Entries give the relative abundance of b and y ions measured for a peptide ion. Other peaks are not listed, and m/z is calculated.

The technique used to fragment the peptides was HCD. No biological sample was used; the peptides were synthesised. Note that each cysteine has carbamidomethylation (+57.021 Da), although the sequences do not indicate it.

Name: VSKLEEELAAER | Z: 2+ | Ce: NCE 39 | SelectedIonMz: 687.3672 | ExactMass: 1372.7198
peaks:
175.12:3799 = y1
187.11:700 = b2
304.16:500 = y2
315.20:500 = b3
375.20:900 = y3
428.29:1600 = b4
446.24:1801 = y4
557.33:200 = b5
559.32:3301 = y5
594.32:700 = y10++
637.83:400 = y11++
688.36:3000 = y6
817.41:5298 = y7
946.45:10000 = y8
1059.53:9199 = y9
1187.63:900 = y10
1274.66:500 = y11

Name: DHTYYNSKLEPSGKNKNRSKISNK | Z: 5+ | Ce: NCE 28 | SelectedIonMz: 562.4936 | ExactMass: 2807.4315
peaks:
131.08:1177 = y2++
147.11:1372 = y1
253.09:6079 = b2
348.19:392 = y3
354.14:1177 = b3
396.90:784 = y10+++
517.20:784 = b4
519.97:10000 = y14+++
537.82:784 = y9++
594.84:3137 = y10++
600.67:2744 = y16+++
626.29:2354 = b10++
643.37:980 = y17+++
672.38:784 = y18+++
680.27:588 = b5
687.40:980 = y12++
710.40:1177 = y19+++
730.92:980 = y13++
764.75:2354 = y20+++
779.44:2744 = y14++
794.31:588 = b6
881.34:784 = b7
900.51:588 = y16++

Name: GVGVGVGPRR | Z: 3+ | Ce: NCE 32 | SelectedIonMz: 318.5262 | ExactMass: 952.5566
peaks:
157.10:4700 = b2
175.12:6802 = y1
214.12:3701 = b3
214.64:500 = y3++
243.15:600 = y4++
292.68:500 = y5++
321.20:3401 = y6++
370.73:1600 = y7++
399.24:10000 = y8++
428.27:700 = y3
469.28:1100 = b6
485.29:3301 = y4
623.35:500 = b8
641.38:4600 = y6

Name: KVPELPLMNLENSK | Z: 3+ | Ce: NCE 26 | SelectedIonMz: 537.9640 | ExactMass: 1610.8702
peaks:
147.11:300 = y1
228.17:700 = b2
234.14:400 = y2
284.18:100 = b5++
295.66:400 = y5++
332.71:5801 = b6++
348.19:1200 = y3
352.68:500 = y6++
389.25:500 = b7++
418.20:1100 = y7++
454.27:1400 = b4
454.77:400 = b8++
477.23:3601 = y4
511.79:300 = b9++
523.27:3799 = y9++
567.35:8901 = b5
579.81:300 = y10++
590.31:3501 = y5
644.33:200 = y11++
664.40:900 = b6
692.86:900 = y12++
704.36:10000 = y6
777.49:8301 = b7
835.40:6802 = y7
908.53:1300 = b8
948.48:1600 = y8
1022.57:1000 = b9
1045.53:1300 = y9

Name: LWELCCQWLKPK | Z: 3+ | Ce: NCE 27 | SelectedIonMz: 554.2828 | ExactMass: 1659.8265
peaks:
244.17:2100 = y2
300.17:2200 = b2
372.26:900 = y3
429.21:500 = b3
480.26:100 = y7++
485.34:400 = y4
542.30:100 = b4
560.28:1300 = y8++
616.82:2300 = y9++
671.42:700 = y5
681.34:10000 = y10++
702.33:100 = b5
774.38:5098 = y11++
799.48:200 = y6
959.51:300 = y7
990.42:300 = b7
1119.54:300 = y8
1176.50:100 = b8
1232.63:100 = y9

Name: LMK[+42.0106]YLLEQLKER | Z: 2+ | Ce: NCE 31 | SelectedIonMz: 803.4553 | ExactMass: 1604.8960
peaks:
175.12:1500 = y1
245.13:600 = b2
304.16:1100 = y2
415.24:6699 = b3
432.26:1300 = y3
545.34:1000 = y4
578.30:1400 = b4
596.34:300 = y9++
673.40:2200 = y5
681.39:5200 = y10++
691.38:700 = b5
746.91:2700 = y11++
802.44:4600 = y6
804.47:300 = b6
915.53:6699 = y7
1028.61:7500 = y8
1174.65:700 = b9
1191.67:10000 = y9
1361.78:3301 = y10

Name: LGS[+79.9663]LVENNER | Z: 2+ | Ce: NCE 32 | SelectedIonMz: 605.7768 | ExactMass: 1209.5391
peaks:
171.11:800 = b2
175.12:800 = y1
304.16:300 = y2
338.11:800 = b3
380.68:400 = y6++
418.20:600 = y3
532.25:3000 = y4
661.29:10000 = y5
760.36:7500 = y6
873.44:1400 = y7
1040.44:200 = y8
1097.46:200 = y9

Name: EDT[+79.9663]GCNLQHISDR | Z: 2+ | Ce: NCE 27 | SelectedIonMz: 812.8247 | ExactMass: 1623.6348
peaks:
175.12:3601 = y1
245.08:400 = b2
290.15:1200 = y2
377.18:9502 = y3
426.09:600 = b3
490.26:4600 = y4
491.76:600 = y8++
571.77:1000 = y9++
600.28:9600 = y10++
627.32:10000 = y5
690.79:1700 = y11++
748.30:900 = y12++
757.19:400 = b6
868.46:2700 = y7
870.27:400 = b7
982.51:3799 = y8
998.33:400 = b8
1135.39:600 = b9
1142.54:600 = y9
1199.56:1600 = y10
1248.47:900 = b10
1450.53:300 = b12

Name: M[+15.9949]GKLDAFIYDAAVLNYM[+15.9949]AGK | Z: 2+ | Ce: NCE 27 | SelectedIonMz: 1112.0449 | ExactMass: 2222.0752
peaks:
204.13:2500 = y2
275.17:5000 = y3
333.16:7500 = b3
422.21:4167 = y4
446.24:7500 = b4
561.27:6665 = b5
585.27:3333 = y5
632.31:8335 = b6
699.31:5835 = y6
779.38:7500 = b7
812.40:10000 = y7
892.46:8335 = b8
911.47:5835 = y8
982.50:3333 = y9
1053.54:8335 = y10
1168.57:3333 = y11
1170.55:7500 = b10
1331.63:10000 = y12
1411.69:2500 = b13
1444.71:4167 = y13
1591.78:3333 = y14